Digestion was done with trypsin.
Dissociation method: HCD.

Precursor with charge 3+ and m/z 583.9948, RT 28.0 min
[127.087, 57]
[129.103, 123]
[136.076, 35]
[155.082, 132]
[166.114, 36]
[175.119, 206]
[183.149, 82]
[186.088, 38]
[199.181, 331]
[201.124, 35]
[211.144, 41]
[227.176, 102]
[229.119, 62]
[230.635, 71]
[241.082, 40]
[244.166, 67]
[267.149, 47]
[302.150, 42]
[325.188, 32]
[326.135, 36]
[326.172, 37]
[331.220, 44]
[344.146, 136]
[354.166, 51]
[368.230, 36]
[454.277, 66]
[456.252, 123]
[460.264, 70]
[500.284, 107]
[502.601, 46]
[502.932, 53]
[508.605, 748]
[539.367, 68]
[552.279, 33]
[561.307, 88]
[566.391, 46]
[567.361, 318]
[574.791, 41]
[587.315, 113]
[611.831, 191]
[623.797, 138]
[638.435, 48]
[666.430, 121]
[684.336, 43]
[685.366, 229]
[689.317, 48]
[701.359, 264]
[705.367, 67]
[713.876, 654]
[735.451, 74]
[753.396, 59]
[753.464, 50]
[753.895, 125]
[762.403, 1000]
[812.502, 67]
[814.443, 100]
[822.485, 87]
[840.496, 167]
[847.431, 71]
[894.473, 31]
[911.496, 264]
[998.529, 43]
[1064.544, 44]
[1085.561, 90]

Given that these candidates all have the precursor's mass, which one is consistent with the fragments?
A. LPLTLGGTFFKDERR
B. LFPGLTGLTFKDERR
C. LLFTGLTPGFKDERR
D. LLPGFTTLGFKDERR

Answer: D (LLPGFTTLGFKDERR). Matched b and y ions: 8 for A, 7 for B, 7 for C and 11 for D.

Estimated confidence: 99%
Interpreted peaks:
* 175.119 = y1
* 331.220 = y2
* 166.114 = y2^2
* 460.264 = y3
* 230.635 = y3^2
* 561.307 = y9^2
* 611.831 = y10^2
* 685.366 = y11^2
* 713.876 = y12^2
* 762.403 = y13^2
* 508.605 = y13^3
* 227.176 = b2
* 705.367 = y12-17^2
* 753.396 = y13-18^2
* 753.895 = y13-17^2
* 199.181 = a2
* 127.087 = internal-PG-28
* 155.082 = internal-PG
* 183.149 = internal-LP-28
* 211.144 = internal-LP
* 302.150 = internal-PGF